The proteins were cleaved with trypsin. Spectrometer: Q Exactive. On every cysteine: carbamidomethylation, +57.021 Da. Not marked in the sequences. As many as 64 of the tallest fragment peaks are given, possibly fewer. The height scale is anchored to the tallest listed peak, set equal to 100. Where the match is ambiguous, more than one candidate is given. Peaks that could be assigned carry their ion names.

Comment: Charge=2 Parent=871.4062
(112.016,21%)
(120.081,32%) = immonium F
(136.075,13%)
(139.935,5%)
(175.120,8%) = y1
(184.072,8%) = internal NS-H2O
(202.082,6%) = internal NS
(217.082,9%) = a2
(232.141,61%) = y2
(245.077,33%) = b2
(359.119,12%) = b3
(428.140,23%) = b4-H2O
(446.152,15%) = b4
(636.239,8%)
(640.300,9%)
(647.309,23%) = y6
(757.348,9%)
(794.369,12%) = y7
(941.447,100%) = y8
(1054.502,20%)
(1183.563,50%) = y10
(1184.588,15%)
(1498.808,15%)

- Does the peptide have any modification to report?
  No reportable modification.

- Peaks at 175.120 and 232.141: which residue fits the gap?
  The residue matching the gap of 57.021 is glycine (G), residue mass 57.021.

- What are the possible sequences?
  DENSIEIFFSVNDGR
Confidence in the match: very high, 99%